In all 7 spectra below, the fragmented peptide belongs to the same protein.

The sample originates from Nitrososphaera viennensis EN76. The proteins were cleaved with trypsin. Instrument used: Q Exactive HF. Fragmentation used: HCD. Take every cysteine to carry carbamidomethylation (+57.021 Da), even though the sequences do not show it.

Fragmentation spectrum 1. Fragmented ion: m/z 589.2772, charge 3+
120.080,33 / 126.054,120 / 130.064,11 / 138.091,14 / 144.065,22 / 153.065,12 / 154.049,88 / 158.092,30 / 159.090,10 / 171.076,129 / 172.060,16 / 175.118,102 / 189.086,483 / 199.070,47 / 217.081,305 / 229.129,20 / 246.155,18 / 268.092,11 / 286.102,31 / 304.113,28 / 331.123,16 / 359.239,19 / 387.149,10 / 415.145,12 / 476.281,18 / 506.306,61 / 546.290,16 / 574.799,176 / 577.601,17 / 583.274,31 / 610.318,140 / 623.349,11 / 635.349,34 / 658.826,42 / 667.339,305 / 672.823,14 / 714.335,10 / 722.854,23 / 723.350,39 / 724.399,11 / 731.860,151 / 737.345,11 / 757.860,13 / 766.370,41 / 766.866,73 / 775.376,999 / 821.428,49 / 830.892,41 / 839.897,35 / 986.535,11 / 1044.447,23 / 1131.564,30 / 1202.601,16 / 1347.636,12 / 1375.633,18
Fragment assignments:
| m/z | ion |
|---|---|
| 175.118 | y1 +R |
| 246.155 | y2 +A |
| 359.239 | y3 +L |
| 506.306 | y4 +F |
| 635.349 | y5 +E |
| 821.428 | y6 +W |
| 546.290 | y8++ +NR |
| 574.799 | y9++ +G |
| 610.318 | y10++ +A |
| 667.339 | y11++ +N |
| 731.860 | y12++ +E |
| 775.376 | y13++ +S |
| 839.897 | y14++ +E |
| 217.081 | b2 +SE |
| 304.113 | b3 +S |
| 158.092 | y1-NH3 |
| 229.129 | y2-NH3 |
| 1131.564 | y9-NH3 |
| 1202.601 | y10-NH3 |
| 658.826 | y11-NH3++ |
| 722.854 | y12-H2O++ |
| 723.350 | y12-NH3++ |
| 766.370 | y13-H2O++ |
| 766.866 | y13-NH3++ |
| 830.892 | y14-H2O++ |
| 199.070 | b2-H2O |
| 286.102 | b3-H2O |
| 415.145 | b4-H2O |
| 189.086 | a2 |
| 583.274 | precursor-H2O+++ |
| 331.123 | internal SEN |
| 120.080 | imm F |
| 159.090 | imm W |
Plausible peptides:
#1 SESENAGNRWEFLAR: 99%

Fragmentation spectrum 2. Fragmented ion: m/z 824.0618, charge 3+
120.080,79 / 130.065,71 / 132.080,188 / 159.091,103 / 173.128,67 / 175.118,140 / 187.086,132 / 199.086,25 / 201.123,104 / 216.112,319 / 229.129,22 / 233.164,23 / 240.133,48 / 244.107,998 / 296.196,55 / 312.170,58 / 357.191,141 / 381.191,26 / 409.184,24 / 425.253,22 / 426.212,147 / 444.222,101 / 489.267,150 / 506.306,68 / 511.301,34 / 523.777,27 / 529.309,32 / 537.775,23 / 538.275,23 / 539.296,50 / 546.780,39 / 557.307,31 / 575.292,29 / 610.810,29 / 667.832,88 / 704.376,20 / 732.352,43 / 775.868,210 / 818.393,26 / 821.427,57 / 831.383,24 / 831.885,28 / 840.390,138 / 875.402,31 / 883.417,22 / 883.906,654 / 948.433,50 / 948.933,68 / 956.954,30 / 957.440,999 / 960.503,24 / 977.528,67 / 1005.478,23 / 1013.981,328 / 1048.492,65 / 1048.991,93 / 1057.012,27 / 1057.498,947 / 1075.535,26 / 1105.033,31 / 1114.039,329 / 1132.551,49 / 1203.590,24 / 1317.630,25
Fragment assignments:
| m/z | ion |
|---|---|
| 175.118 | y1 +R |
| 506.306 | y4 +FLA |
| 821.427 | y6 +WE |
| 977.528 | y7 +R |
| 489.267 | y7++ |
| 546.780 | y8++ +N[Deamidated] |
| 575.292 | y9++ +G |
| 610.810 | y10++ +A |
| 667.832 | y11++ +N |
| 732.352 | y12++ +E |
| 775.868 | y13++ +S |
| 840.390 | y14++ +E |
| 883.906 | y15++ +S |
| 957.440 | y16++ +F |
| 1013.981 | y17++ +L |
| 1057.498 | y18++ +S |
| 1114.039 | y19++ +L |
| 244.107 | b2 +GW |
| 357.191 | b3 +L |
| 444.222 | b4 +S |
| 557.307 | b5 +L |
| 704.376 | b6 +F |
| 229.129 | y2-NH3 |
| 960.503 | y7-NH3 |
| 1075.535 | y8-NH3 |
| 537.775 | y8-H2O++ |
| 1132.551 | y9-NH3 |
| 1203.590 | y10-NH3 |
| 1317.630 | y11-NH3 |
| 831.383 | y14-H2O++ |
| 948.433 | y16-H2O++ |
| 948.933 | y16-NH3++ |
| 1048.492 | y18-H2O++ |
| 1048.991 | y18-NH3++ |
| 1105.033 | y19-H2O++ |
| 426.212 | b4-H2O |
| 539.296 | b5-H2O |
| 216.112 | a2 |
| 529.309 | a5 |
| 818.393 | precursor-NH3+++ |
| 173.128 | internal LS-CO |
| 201.123 | internal LS |
| 120.080 | imm F |
| 159.091 | imm W |
| 538.275 | y8-H2O++ M+1 |
| 831.885 | y14-H2O++ M+1 |
Plausible peptides:
#1 GWLSLFSESENAGN[Deamidated]RWEFLAR: 99%

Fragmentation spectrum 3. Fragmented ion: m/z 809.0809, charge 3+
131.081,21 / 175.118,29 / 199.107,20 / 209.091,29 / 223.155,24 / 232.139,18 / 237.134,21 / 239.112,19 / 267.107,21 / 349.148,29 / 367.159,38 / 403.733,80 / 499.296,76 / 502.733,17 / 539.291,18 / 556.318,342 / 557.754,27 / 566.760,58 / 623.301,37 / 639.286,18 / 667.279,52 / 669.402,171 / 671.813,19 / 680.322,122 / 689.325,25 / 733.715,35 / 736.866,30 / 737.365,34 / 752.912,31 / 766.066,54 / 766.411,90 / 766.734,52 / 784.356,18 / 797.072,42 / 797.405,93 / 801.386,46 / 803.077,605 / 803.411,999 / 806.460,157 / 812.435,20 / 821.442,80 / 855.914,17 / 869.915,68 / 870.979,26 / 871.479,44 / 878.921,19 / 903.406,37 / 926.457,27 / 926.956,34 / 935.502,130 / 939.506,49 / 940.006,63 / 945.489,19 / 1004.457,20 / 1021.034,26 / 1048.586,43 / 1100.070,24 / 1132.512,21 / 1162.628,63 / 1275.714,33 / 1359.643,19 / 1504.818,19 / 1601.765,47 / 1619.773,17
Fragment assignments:
| m/z | ion |
|---|---|
| 175.118 | y1 +R |
| 232.139 | y2 +G |
| 499.296 | y5 +PGL |
| 556.318 | y6 +G |
| 669.402 | y7 +I |
| 806.460 | y8 +H |
| 403.733 | y8++ |
| 935.502 | y9 +E |
| 1048.586 | y10 +I |
| 1162.628 | y11 +N |
| 1275.714 | y12 +L |
| 1504.818 | y14 +TQ |
| 752.912 | y14++ |
| 821.442 | y15++ +H |
| 870.979 | y16++ +V |
| 939.506 | y17++ +H |
| 1021.034 | y18++ +Y |
| 1100.070 | y20++ +GT |
| 733.715 | y20+++ |
| 766.066 | y21+++ +P |
| 784.356 | b7 |
| 689.325 | b12++ |
| 1619.773 | b14 +IE |
| 878.921 | b15++ +H |
| 539.291 | y6-NH3 |
| 812.435 | y15-H2O++ |
| 209.091 | b2-H2O |
| 367.159 | b4-H2O |
| 667.279 | b6-H2O |
| 903.406 | b8-H2O |
| 1004.457 | b9-H2O |
| 502.733 | b9-H2O++ |
| 1132.512 | b10-H2O |
| 566.760 | b10-H2O++ |
| 623.301 | b11-H2O++ |
| 1359.643 | b12-H2O |
| 680.322 | b12-H2O++ |
| 736.866 | b13-H2O++ |
| 1601.765 | b14-H2O |
| 801.386 | b14-H2O++ |
| 869.915 | b15-H2O++ |
| 926.457 | b16-H2O++ |
| 926.956 | b16-NH3++ |
| 199.107 | a2 |
| 803.077 | precursor-H2O+++ |
| 803.411 | precursor-NH3+++ |
| 237.134 | internal HV |
| 239.112 | internal HT |
| 267.107 | internal EH |
| 737.365 | b13-H2O++ M+1 |
| 871.479 | y16++ M+1 |
| 940.006 | y17++ M+1 |
Plausible peptides:
#1 EPGTYHVHTQLNIEHIGPGLGR: 99%

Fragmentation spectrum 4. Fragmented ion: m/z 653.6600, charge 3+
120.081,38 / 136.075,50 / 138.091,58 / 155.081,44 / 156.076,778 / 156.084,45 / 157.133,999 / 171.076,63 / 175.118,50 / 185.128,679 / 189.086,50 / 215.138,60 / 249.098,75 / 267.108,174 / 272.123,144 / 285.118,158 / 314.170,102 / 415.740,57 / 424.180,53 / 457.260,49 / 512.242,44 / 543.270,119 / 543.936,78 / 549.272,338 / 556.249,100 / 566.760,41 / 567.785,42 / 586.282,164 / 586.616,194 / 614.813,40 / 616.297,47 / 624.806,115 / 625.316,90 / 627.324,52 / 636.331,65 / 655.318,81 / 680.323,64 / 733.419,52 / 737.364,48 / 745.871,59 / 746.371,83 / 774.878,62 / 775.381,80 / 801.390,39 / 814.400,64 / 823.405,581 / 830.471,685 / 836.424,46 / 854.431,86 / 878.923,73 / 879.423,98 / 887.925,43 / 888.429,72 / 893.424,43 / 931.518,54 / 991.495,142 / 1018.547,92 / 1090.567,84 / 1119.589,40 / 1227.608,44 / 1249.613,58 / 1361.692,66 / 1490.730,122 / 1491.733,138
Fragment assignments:
| m/z | ion |
|---|---|
| 156.076 | y1 +H |
| 285.118 | y2 +E |
| 512.242 | y4 +NI |
| 854.431 | y7 +TQL |
| 991.495 | y8 +H |
| 1090.567 | y9 +V |
| 1227.608 | y10 +H |
| 1491.733 | y12 +TY |
| 746.371 | y12++ |
| 774.878 | y13++ +G |
| 823.405 | y14++ +P |
| 549.272 | y14+++ |
| 887.925 | y15++ +E |
| 185.128 | b2 +AL |
| 314.170 | b3 +E |
| 267.108 | y2-H2O |
| 836.424 | y7-H2O |
| 737.364 | y12-H2O++ |
| 814.400 | y14-H2O++ |
| 878.923 | y15-H2O++ |
| 157.133 | a2 |
| 155.081 | internal PG |
| 556.249 | internal PGTYH |
| 655.318 | internal PGTYHV |
| 136.075 | imm Y |
| 775.381 | y13++ M+1 |
| 879.423 | y15-H2O++ M+1 |
| 888.429 | y15++ M+1 |
Plausible peptides:
#1 ALEPGTYHVHTQLNIEH: 99%

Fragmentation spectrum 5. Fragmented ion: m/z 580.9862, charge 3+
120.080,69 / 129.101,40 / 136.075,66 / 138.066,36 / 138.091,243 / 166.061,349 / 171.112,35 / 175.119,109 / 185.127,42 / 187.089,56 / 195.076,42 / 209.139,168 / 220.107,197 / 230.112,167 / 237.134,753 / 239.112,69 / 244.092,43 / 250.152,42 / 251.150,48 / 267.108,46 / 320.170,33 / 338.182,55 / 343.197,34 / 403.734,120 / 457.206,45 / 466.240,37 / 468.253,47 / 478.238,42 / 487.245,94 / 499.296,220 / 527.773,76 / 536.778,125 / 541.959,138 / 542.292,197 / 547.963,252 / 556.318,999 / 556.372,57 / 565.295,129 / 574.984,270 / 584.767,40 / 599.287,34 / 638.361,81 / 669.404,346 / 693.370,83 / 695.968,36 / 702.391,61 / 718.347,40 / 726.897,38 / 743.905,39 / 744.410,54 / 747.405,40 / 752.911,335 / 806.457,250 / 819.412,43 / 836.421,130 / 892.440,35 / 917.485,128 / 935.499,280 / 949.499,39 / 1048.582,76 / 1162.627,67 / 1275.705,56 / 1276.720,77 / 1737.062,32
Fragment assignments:
| m/z | ion |
|---|---|
| 175.119 | y1 +R |
| 499.296 | y5 |
| 250.152 | y5++ |
| 556.318 | y6 +G |
| 669.404 | y7 +I |
| 1048.582 | y10 +IEH |
| 1162.627 | y11 +N |
| 1275.705 | y12 +L |
| 638.361 | y12++ |
| 702.391 | y13++ +Q |
| 752.911 | y14++ +T |
| 547.963 | y15+++ +H |
| 237.134 | b2 +VH |
| 338.182 | b3 +T |
| 466.240 | b4 +Q |
| 693.370 | b6 +LN |
| 806.457 | b7 +I |
| 403.734 | b7++ |
| 935.499 | b8 +E |
| 468.253 | b8++ |
| 536.778 | b9++ +H |
| 743.905 | y14-H2O++ |
| 744.410 | y14-NH3++ |
| 320.170 | b3-H2O |
| 917.485 | b8-H2O |
| 527.773 | b9-H2O++ |
| 209.139 | a2 |
| 574.984 | precursor-H2O+++ |
| 171.112 | internal IG |
| 230.112 | internal TQ |
| 239.112 | internal HT |
| 251.150 | internal HI |
| 267.108 | internal EH |
| 343.197 | internal TQL |
Plausible peptides:
#1 VHTQLNIEHIGPGLGR: 99%

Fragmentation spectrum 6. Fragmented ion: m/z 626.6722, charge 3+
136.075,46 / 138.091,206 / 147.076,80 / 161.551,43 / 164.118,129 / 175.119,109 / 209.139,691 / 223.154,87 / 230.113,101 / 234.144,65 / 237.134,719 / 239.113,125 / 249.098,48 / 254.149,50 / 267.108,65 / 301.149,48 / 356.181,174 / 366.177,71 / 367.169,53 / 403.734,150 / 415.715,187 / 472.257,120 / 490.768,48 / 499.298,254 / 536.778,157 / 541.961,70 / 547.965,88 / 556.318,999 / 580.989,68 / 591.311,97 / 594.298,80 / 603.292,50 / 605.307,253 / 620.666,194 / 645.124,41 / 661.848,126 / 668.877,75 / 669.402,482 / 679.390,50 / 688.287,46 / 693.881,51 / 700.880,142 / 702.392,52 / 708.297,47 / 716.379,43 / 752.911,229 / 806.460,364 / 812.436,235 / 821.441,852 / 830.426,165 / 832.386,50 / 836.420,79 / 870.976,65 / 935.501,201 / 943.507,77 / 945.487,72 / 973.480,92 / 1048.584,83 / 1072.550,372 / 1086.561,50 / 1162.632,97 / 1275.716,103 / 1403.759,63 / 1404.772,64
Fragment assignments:
| m/z | ion |
|---|---|
| 175.119 | y1 +R |
| 499.298 | y5 |
| 556.318 | y6 +G |
| 669.402 | y7 +I |
| 806.460 | y8 +H |
| 403.734 | y8++ |
| 935.501 | y9 +E |
| 1048.584 | y10 +I |
| 1162.632 | y11 +N |
| 1275.716 | y12 +L |
| 1403.759 | y13 +Q |
| 702.392 | y13++ |
| 752.911 | y14++ +T |
| 821.441 | y15++ +H |
| 547.965 | y15+++ |
| 870.976 | y16++ +V |
| 580.989 | y16+++ |
| 237.134 | b2 +HV |
| 603.292 | b5 +HTQ |
| 716.379 | b6 +L |
| 830.426 | b7 +N |
| 415.715 | b7++ |
| 943.507 | b8 +I |
| 472.257 | b8++ |
| 1072.550 | b9 +E |
| 536.778 | b9++ |
| 605.307 | b10++ +H |
| 661.848 | b11++ +I |
| 693.881 | y13-NH3++ |
| 812.436 | y15-H2O++ |
| 356.181 | b3-H2O |
| 209.139 | a2 |
| 620.666 | precursor-H2O+++ |
| 230.113 | internal TQ |
| 239.113 | internal HT |
| 249.098 | internal EH-H2O |
| 267.108 | internal EH |
| 367.169 | internal HTQ |
| 1404.772 | y13 M+1 |
Plausible peptides:
#1 HVHTQLNIEHIGPGLGR: 99%

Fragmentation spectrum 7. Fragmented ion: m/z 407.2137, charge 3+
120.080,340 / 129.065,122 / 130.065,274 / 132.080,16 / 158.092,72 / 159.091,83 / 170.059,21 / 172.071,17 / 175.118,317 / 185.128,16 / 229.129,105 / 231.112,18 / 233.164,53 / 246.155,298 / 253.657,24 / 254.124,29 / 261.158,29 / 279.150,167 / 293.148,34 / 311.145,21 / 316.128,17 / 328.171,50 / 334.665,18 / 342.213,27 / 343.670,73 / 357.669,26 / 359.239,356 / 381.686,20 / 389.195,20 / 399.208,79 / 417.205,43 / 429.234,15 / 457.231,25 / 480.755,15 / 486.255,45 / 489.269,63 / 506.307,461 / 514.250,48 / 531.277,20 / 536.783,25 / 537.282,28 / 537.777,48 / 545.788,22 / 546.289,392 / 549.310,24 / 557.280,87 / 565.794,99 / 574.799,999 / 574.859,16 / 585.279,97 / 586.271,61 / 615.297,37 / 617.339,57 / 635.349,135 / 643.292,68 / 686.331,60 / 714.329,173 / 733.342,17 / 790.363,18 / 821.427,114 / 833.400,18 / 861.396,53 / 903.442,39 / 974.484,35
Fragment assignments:
| m/z | ion |
|---|---|
| 175.118 | y1 +R |
| 246.155 | y2 +A |
| 359.239 | y3 +L |
| 506.307 | y4 +F |
| 253.657 | y4++ |
| 635.349 | y5 +E |
| 821.427 | y6 +W |
| 489.269 | y7++ +R |
| 546.289 | y8++ +N |
| 574.799 | y9++ +G |
| 129.065 | b2 +AG |
| 399.208 | b4 +NR |
| 293.148 | b5++ +W |
| 714.329 | b6 +E |
| 357.669 | b6++ |
| 861.396 | b7 +F |
| 974.484 | b8 +L |
| 158.092 | y1-NH3 |
| 229.129 | y2-NH3 |
| 342.213 | y3-NH3 |
| 617.339 | y5-H2O |
| 480.755 | y7-NH3++ |
| 537.282 | y8-H2O++ |
| 537.777 | y8-NH3++ |
| 565.794 | y9-H2O++ |
| 686.331 | a6 |
| 833.400 | a7 |
| 172.071 | internal GN |
| 185.128 | internal LA |
| 233.164 | internal FL-CO |
| 261.158 | internal FL |
| 316.128 | internal WE |
| 328.171 | internal GNR |
| 457.231 | internal NRW |
| 514.250 | internal GNRW |
| 586.271 | internal NRWE |
| 120.080 | imm F |
| 159.091 | imm W |
Plausible peptides:
#1 AGNRWEFLAR: 99%

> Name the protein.
Ammonia monooxygenase subunit B (amoB, A0A060HVN7).

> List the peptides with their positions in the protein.
GWLSLFSESENAGNRWEFLAR (76-96), SESENAGNRWEFLAR (82-96), AGNRWEFLAR (87-96), ALEPGTYHVHTQLNIEH (119-135), EPGTYHVHTQLNIEHIGPGLGR (121-142), HVHTQLNIEHIGPGLGR (126-142), VHTQLNIEHIGPGLGR (127-142).

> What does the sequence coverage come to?
Residues covered: 45; residues in the protein: 185; coverage: 24%.